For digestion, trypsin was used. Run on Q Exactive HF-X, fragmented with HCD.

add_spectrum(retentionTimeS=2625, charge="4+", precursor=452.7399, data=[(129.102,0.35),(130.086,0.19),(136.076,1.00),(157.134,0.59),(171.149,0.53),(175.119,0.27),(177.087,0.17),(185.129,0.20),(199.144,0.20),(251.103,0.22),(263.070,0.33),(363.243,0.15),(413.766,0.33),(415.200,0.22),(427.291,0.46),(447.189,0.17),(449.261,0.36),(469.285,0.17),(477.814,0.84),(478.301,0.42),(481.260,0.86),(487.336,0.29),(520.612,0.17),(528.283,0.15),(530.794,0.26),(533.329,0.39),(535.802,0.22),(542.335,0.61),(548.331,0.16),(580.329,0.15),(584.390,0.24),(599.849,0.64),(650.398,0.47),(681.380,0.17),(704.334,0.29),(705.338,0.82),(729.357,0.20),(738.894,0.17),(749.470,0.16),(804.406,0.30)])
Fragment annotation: imm. Y (136.08), y8^2 (477.81), y10^2 (599.85), y9^2 (542.34), a2 (157.13), y7^2 (427.29), y9-H2O^2 (533.33), y1-H2O (129.10), internal M(+15.99)D (263.07), y4 (487.34), y5 (584.39), b2 (185.13), y1-NH3 (130.09), y11^2 (681.38), b4 (447.19), y12^2 (738.89)
Top hit: ALM(+15.99)DYDETLRPALRK
Est. probability: 0.99
Modifications: oxidation on M3
Chemical formula: C78H130N22O25S
Calculated monoisotopic mass: 1806.9298 Da
Mass error: +0.4 ppm
Matched intensity: 48%
Bond coverage: 9 of 14
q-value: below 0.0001
Observed mass: 1806.930 Da
Stretches of unproven order: A1-L2, L9-R10, A12-K15